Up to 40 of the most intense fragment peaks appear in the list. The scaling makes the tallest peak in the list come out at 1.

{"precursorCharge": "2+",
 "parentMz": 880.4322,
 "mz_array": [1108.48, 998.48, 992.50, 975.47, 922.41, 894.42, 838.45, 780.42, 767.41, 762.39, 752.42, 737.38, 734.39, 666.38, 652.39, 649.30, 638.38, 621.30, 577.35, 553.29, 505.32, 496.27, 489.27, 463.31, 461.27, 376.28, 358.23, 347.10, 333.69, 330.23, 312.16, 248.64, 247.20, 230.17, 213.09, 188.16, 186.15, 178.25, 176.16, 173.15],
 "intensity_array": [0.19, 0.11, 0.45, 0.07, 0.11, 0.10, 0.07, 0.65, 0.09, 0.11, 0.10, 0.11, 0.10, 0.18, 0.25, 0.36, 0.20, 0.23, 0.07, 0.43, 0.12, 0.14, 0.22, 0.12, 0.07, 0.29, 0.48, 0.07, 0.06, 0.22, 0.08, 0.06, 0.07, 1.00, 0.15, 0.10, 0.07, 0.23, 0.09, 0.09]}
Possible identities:
* (tmt)-QMC(cam)IC(cam)ADFEK(tmt), near certain, 99%
PTMs: a TMT 6/10/11-plex tag on the N-terminus, carbamidomethylation on C3, carbamidomethylation on C5 and a TMT 6/10/11-plex tag on K10
Elemental formula: C69[13C]8H124N16[15N]2O22S3
Precursor mass error: -0.6 ppm
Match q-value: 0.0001
From protein: Aspartate--tRNA ligase, cytoplasmic (DARS1, P14868)
Residues: 255-264
Taxon: Homo sapiens
Neutral mass: 1758.850 Da
Residues whose order the peaks leave open: none
Fragment assignments: 230.17 cleaved tag | 330.23 a1+ | 347.10 internal C(cam)AD | 358.23 b1+ | 376.28 y1+ | 461.27 a2+ | 489.27 b2+ | 505.32 y2+ | 621.30 a3+ | 649.30 b3+ | 652.39 y3+ | 734.39 a4+ | 762.39 b4+ | 767.41 y4+ | 838.45 y5+ | 894.42 a5+ | 922.41 b5+ | 998.48 y6+ | 1108.48 b7+

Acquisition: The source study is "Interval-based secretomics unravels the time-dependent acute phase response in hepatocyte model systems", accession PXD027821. Organism: Homo sapiens. Conditions of this sample: material: secretome (cell culture supernatant). The protease used was trypsin. Instrument for these spectra: Q Exactive.